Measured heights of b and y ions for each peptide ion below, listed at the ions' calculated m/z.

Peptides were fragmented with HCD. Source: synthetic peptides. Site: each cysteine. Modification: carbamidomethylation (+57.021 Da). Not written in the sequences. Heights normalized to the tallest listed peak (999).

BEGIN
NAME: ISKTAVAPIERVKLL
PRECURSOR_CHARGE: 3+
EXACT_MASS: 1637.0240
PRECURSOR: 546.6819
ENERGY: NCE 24
	132.102 [123] "y(1)"
	201.123 [130] "b(2)"
	245.186 [198] "y(2)"
	300.689 [13] "b(6)(2+)"
	314.729 [30] "y(5)(2+)"
	329.218 [186] "b(3)"
	336.208 [40] "b(7)(2+)"
	373.281 [26] "y(3)"
	379.250 [8] "y(6)(2+)"
	384.734 [77] "b(8)(2+)"
	430.266 [158] "b(4)"
	435.792 [30] "y(7)(2+)"
	484.319 [545] "y(8)(2+)"
	501.303 [79] "b(5)"
	519.837 [321] "y(9)(2+)"
	569.371 [307] "y(10)(2+)"
	583.848 [17] "b(11)(2+)"
	600.372 [89] "b(6)"
	604.890 [475] "y(11)(2+)"
	628.450 [21] "y(5)"
	633.382 [40] "b(12)(2+)"
	655.414 [999] "y(12)(2+)"
	671.409 [167] "b(7)"
	697.430 [276] "b(13)(2+)"
	719.461 [290] "y(13)(2+)"
	753.972 [117] "b(14)(2+)"
	757.493 [63] "y(6)"
	762.977 [358] "y(14)(2+)"
	768.461 [10] "b(8)"
	870.577 [34] "y(7)"
	967.630 [194] "y(8)"
	1038.667 [51] "y(9)"
END

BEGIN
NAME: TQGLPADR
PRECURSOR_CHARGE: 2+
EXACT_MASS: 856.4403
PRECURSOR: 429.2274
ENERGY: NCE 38
	175.119 [688] "y(1)"
	229.622 [195] "y(4)(2+)"
	230.114 [415] "b(2)"
	287.135 [380] "b(3)"
	290.146 [43] "y(2)"
	361.183 [78] "y(3)"
	458.236 [999] "y(4)"
	571.320 [123] "y(5)"
	628.341 [985] "y(6)"
	756.400 [32] "y(7)"
END

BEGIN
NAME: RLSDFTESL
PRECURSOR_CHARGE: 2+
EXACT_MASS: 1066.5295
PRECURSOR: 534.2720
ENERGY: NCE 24
	132.102 [250] "y(1)"
	219.134 [722] "y(2)"
	348.177 [39] "y(3)"
	360.687 [38] "b(6)(2+)"
	425.209 [56] "b(7)(2+)"
	468.725 [169] "b(8)(2+)"
	472.251 [54] "b(4)"
	619.320 [141] "b(5)"
	720.367 [229] "b(6)"
	849.410 [999] "b(7)"
	936.442 [371] "b(8)"
END

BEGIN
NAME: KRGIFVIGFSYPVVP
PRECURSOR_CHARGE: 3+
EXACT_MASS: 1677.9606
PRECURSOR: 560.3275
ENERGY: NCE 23
	116.071 [551] "y(1)"
	215.139 [99] "y(2)"
	553.329 [11] "b(10)(2+)"
	634.861 [234] "b(11)(2+)"
	683.388 [72] "b(12)(2+)"
	701.446 [20] "b(6)"
	732.922 [790] "b(13)(2+)"
	782.456 [999] "b(14)(2+)"
	814.530 [18] "b(7)"
	1268.715 [13] "b(11)"
END

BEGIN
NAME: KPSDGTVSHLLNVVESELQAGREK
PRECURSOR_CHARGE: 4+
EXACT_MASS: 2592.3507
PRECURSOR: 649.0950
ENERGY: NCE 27
	147.113 [137] "y(1)"
	226.155 [112] "b(2)"
	243.121 [77] "b(5)(2+)"
	276.155 [38] "y(2)"
	280.661 [42] "y(5)(2+)"
	313.187 [42] "b(3)"
	344.690 [53] "y(6)(2+)"
	401.233 [238] "y(7)(2+)"
	428.214 [121] "b(4)"
	432.257 [43] "y(3)"
	450.245 [34] "b(13)(3+)"
	455.225 [478] "b(9)(2+)"
	465.754 [48] "y(8)(2+)"
	483.268 [36] "b(14)(3+)"
	489.278 [204] "y(4)"
	509.270 [77] "y(9)(2+)"
	511.767 [421] "b(10)(2+)"
	560.315 [413] "y(5)"
	568.309 [173] "b(11)(2+)"
	573.791 [85] "y(10)(2+)"
	607.999 [96] "y(16)(3+)"
	623.325 [221] "y(11)(2+)"
	625.330 [247] "b(12)(2+)"
	637.009 [58] "y(17)(3+)"
	670.032 [38] "y(18)(3+)"
	672.859 [136] "y(12)(2+)"
	674.865 [561] "b(13)(2+)"
	685.352 [77] "b(7)"
	688.374 [556] "y(6)"
	722.722 [224] "y(20)(3+)"
	724.399 [273] "b(14)(2+)"
	729.881 [470] "y(13)(2+)"
	761.064 [50] "y(21)(3+)"
	772.384 [148] "b(8)"
	773.408 [71] "b(22)(3+)"
	786.423 [832] "y(14)(2+)"
	788.920 [308] "b(15)(2+)"
	790.075 [315] "y(22)(3+)"
	801.458 [181] "y(7)"
	816.422 [165] "b(23)(3+)"
	822.426 [999] "y(23)(3+)"
	832.436 [182] "b(16)(2+)"
	842.965 [437] "y(15)(2+)"
	896.957 [453] "b(17)(2+)"
	909.442 [86] "b(9)"
	911.495 [72] "y(16)(2+)"
	930.500 [39] "y(8)"
	953.499 [47] "b(18)(2+)"
	955.010 [95] "y(17)(2+)"
	1017.529 [112] "b(19)(2+)"
	1017.532 [112] "y(9)"
	1146.575 [77] "y(10)"
END

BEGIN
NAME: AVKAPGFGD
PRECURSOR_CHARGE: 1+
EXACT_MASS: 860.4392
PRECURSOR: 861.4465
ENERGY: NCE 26
	299.208 [40] "b(3)"
	338.135 [40] "y(3)"
	370.245 [201] "b(4)"
	492.209 [999] "y(5)"
	524.319 [18] "b(6)"
	563.246 [319] "y(6)"
	671.388 [59] "b(7)"
	691.341 [111] "y(7)"
	728.409 [23] "b(8)"
END